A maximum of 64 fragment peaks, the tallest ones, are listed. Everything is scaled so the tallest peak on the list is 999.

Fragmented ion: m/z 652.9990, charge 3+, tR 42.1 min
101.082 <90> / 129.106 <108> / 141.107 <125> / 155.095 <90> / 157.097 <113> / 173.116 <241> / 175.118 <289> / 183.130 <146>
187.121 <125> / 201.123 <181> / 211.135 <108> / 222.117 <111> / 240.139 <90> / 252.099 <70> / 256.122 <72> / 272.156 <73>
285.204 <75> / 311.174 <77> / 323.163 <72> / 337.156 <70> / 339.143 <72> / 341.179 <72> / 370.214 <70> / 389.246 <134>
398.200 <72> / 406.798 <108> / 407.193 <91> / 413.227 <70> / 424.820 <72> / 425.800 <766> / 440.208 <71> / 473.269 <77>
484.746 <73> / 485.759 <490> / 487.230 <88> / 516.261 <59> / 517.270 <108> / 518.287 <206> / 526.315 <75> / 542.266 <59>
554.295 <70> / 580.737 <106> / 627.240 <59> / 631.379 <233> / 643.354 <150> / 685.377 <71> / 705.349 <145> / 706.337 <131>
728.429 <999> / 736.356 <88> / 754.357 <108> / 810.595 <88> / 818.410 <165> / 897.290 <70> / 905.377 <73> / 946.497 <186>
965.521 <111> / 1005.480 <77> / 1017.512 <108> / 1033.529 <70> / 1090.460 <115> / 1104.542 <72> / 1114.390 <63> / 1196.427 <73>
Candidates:
* EASVEKQPASSDPLETIR [0.90]
Molecular formula: C82H137N23O32 | Error: -2.5 ppm | Share of listed intensity explained: 25% | Protein's organism: Corynebacterium glutamicum | Order taken from the database: E1-A9, S10-D12, T16-I17
Annotation: 175.118 -> y1 +R, 389.246 -> y3 +TI, 518.287 -> y4 +E, 631.379 -> y5 +L, 728.429 -> y6 +P, 1017.512 -> y9 +SSD, 413.227 -> y7-H2O(2+), 754.357 -> b7-H2O
Apparently also in the isolation window: SIASQIGMSPSAR, charge 2, m/z 652.83; its peaks: 201.123 -> b2, 272.156 -> b3, 517.270 -> y5, 818.410 -> y8, 1104.542 -> y11

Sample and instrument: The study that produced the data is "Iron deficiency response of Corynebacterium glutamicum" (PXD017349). Origin (species): Corynebacterium glutamicum ATCC 13032. The sample: strain: ATCC 13032; genotype: wild type; material: cells; medium: glucose minimal medium; time: late exponential phase; treatment: regular iron; dose: 36 µM iron. Peptides were generated by digestion with trypsin. Mass spectrometer: TripleTOF 6600.